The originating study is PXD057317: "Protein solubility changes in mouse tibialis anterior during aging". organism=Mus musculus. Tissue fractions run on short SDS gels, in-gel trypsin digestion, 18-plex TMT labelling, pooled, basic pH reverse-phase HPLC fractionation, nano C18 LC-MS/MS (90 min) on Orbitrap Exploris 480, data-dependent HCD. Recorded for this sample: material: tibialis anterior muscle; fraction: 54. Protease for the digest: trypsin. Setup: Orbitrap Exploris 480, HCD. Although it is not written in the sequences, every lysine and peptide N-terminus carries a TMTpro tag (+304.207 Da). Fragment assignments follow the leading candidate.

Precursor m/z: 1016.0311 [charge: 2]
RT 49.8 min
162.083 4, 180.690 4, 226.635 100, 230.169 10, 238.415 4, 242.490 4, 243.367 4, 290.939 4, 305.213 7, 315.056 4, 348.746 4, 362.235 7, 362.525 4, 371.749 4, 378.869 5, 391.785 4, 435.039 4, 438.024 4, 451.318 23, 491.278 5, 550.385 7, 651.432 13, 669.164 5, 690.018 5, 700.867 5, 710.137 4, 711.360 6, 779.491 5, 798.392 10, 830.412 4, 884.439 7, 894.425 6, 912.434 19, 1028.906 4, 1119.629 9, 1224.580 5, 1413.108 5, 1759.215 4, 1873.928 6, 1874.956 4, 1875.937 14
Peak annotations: y(1) at 451.318, b(6) at 912.434, y(3) at 651.432, b(5) at 798.392, y(8) at 1119.629, y(2) at 550.385, b(1) at 362.235, a(6) at 884.439, whole tag at 305.213, b(4) at 711.360, b(6)-18 at 894.425, y(5) at 779.491, b(2) at 491.278
Call: GEGYSNPNEGATVK
Assignment confidence: 0.99
Other contenders: -
Monoisotopic mass: 2030.0566 Da; Explained intensity: 35%; Cleavages seen: 9 of 13; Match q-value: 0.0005; Source protein: Peptidyl-prolyl cis-trans isomerase FKBP5 (Fkbp5, Q64378); Neutral mass: 2030.048 Da; Order not shown by the fragments: G3-Y4, P7-E9, G10-A11